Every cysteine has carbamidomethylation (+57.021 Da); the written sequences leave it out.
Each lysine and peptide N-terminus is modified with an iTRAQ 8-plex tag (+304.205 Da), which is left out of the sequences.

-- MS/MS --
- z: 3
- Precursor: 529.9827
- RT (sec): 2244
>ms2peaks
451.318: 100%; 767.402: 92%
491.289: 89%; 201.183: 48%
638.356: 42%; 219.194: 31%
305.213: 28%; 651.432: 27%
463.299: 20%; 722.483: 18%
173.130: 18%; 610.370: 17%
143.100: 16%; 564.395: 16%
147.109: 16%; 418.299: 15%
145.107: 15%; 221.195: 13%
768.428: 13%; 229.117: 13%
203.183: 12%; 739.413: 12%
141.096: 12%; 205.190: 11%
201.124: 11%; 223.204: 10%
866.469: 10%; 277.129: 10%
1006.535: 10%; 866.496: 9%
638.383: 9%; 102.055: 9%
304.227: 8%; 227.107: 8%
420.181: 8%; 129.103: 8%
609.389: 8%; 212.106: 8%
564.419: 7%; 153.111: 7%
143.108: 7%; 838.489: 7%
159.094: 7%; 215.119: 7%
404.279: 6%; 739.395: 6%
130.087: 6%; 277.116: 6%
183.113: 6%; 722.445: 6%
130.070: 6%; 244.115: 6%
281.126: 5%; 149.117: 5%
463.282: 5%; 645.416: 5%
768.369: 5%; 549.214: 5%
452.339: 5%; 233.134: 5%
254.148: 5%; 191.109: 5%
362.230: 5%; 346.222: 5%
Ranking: {"WFEVASLK": "near certain"}
PTMs: only the fixed ones; Theoretical neutral mass: 1586.9282 Da; Bond coverage: 7 of 7; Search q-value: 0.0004; Observed mass: 1586.926 Da
Peak annotations: 451.318 y1, 767.402 b3, 491.289 b1, 638.356 b2, 305.213 tag ion, 651.432 y3, 463.299 a1, 722.483 y4, 173.130 int(SL-CO), 610.370 a2, 564.395 y2, 229.117 int(EV), 739.413 a3, 201.124 int(SL), 866.469 b4, 1006.535 b6-H2O, 102.055 imm(E), 159.094 imm(W), 277.116 int(FE), 183.113 int(SL-H2O)

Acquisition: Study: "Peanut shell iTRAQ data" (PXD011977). Sample source (organism): Arachis hypogaea. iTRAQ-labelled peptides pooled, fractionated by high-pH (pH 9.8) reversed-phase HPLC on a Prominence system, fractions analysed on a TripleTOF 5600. Sample conditions: run type: fraction series; material: shell; extract: high-pH reversed-phase peptide fraction; itraq channels: mixed treatment conditions. The digestion used trypsin. Spectrometer: TripleTOF 5600.